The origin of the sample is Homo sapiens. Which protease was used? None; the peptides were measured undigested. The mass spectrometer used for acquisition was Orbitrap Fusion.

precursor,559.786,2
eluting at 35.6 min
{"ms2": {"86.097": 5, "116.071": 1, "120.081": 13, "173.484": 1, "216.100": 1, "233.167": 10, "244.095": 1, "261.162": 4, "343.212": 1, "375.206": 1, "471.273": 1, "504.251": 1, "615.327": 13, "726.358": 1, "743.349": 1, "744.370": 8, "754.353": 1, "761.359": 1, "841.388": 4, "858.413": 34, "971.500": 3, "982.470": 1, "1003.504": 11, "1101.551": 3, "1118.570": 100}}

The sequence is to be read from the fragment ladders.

The neutral mass is 1117.557 Da for the 2+ precursor at m/z 559.786.

The y ladder begins at 19.018 (water plus a proton) and is read from the C-terminus:
y1 116.071: +97.053 = P
y3 343.212: +227.141 = possibly A + R, or L/I + N, or Q + V
y4 471.273: +128.061 = Q
y6 615.327: +144.054 = possibly G + S
y7 744.370: +129.043 = E
y8 858.413: +114.043 = N
y9 971.500: +113.087 = L/I
From the final y ion to the whole peptide (MH+): 147.06 = F

b ladder, starting at 1.007 for a proton, read from the N-terminus:
b2 261.162: +260.155 = possibly F + L/I
b3 375.206: +114.044 = N
b4 504.251: +129.045 = E
b(n) 1003.504: +499.253 = an unread stretch
MH+ minus water minus the last b ion: 97.05 = P

Putting the steps together: FLNE[gap 144.054]Q[gap 227.141]P. This is not a full sequence. L = Leu or Ile.

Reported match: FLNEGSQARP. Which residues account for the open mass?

- GS: calculated 144.053, observed 144.054
- AR: calculated 227.138, observed 227.141
Its calculated mass is 1117.552 Da, and the precursor gives 1117.557.

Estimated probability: 0.99
Identified fragments: imm. L/I at 86.097 | y1 at 116.071 | imm. F at 120.081 | internal-SQ at 216.100 | a2 at 233.167 | internal-NE at 244.095 | b2 at 261.162 | y3 at 343.212 | b3 at 375.206 | y4 at 471.273 | b4 at 504.251 | y6 at 615.327 | y7-H2O at 726.358 | y7 at 744.370 | y8-NH3 at 841.388 | y8 at 858.413 | y9 at 971.500 | b9 at 1003.504 | precursor at 1118.570